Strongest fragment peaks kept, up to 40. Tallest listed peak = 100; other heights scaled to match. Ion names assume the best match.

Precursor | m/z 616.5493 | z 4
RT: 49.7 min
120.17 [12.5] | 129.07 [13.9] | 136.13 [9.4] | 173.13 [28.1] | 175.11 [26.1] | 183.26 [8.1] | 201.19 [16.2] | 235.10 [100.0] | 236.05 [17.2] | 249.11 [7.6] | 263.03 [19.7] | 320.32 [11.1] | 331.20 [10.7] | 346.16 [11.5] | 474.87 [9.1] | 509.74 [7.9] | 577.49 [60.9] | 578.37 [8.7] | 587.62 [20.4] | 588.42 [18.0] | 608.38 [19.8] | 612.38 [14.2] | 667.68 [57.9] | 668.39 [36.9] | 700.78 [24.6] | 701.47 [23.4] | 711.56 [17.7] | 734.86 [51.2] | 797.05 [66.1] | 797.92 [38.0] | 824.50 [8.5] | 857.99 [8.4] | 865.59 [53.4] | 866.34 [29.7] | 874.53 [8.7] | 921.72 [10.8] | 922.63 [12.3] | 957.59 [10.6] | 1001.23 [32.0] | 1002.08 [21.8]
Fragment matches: imm F at 120.17, y1 at 175.11, a2 at 235.10, b2 at 263.03, b3-H2O at 346.16, y14^3 at 577.49, b11^2 or y9^2 at 587.62, parent-H2O^4 at 612.38, y17^3 at 667.68, y13^2 at 797.05, y14^2 at 865.59, y16^2 at 957.59, y17^2 at 1001.23
ID: DFTVSALHGDMDQKERDVIMR
Estimated confidence: 0.90
PTMs: none | Elemental formula: C103H167N31O35S2 | Monoisotopic mass: 2462.1682 Da | Error: -0.1 ppm | Intensity explained: 50% | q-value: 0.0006

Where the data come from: Taxonomy: Xenopus laevis. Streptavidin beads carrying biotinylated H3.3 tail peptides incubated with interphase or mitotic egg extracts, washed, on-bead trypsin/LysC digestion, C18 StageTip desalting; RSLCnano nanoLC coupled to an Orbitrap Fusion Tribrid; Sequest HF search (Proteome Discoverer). Experimental condition: material: egg extract; extract: biotinylated H3.3 N-terminal tail peptide pull-down, streptavidin beads. The digestion used trypsin. Note that fragmentation was by HCD. Expect fragment mass errors of up to 0.5 m/z.